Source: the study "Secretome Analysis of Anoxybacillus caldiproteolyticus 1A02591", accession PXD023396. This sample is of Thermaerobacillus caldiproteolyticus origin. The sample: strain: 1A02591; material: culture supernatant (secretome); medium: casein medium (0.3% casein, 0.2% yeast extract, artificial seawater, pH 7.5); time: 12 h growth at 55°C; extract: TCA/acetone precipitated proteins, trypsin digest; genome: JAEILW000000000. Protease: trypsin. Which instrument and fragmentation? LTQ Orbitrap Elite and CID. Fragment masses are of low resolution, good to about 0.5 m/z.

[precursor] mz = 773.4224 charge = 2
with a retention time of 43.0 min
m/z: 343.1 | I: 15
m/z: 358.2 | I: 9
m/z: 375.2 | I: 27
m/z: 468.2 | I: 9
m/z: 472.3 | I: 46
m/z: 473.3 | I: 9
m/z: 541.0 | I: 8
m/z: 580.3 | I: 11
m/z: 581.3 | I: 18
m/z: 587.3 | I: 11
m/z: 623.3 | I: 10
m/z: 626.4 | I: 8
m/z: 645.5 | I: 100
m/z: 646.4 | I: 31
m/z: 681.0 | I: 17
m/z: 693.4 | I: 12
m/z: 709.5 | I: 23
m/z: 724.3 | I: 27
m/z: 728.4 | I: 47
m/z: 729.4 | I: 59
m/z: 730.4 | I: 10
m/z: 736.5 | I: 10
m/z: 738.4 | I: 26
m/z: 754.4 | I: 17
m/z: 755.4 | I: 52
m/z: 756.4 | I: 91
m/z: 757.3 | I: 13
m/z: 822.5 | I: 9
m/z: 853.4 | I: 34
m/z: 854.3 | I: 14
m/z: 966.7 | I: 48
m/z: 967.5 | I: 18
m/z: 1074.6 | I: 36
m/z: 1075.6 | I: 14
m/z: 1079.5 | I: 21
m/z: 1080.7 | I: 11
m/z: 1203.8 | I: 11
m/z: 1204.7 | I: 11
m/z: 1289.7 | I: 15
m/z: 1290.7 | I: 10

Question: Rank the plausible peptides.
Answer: KGAPLLIEHDEAPR (confident, 99%)

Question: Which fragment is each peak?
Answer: 343.1 -> y3, 472.3 -> y4, 473.3 -> y4 13C, 580.3 -> b6, 587.3 -> y5, 645.5 -> y11^2, 681.0 -> y12^2, 693.4 -> b7, 709.5 -> y13^2, 724.3 -> y6, 822.5 -> b8, 853.4 -> y7, 854.3 -> y7 13C, 966.7 -> y8, 967.5 -> y8 13C, 1074.6 -> b10, 1075.6 -> b10 13C, 1079.5 -> y9, 1080.7 -> y9 13C, 1289.7 -> y11, 1290.7 -> y11 13C

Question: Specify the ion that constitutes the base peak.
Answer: For m/z 645.5, the assignment is y11^2: the last 11 residues (PLLIEHDEAPR), charge 2+.

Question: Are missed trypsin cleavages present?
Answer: n = 1; after K1.

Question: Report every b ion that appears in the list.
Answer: b6, b7, b8 and b10.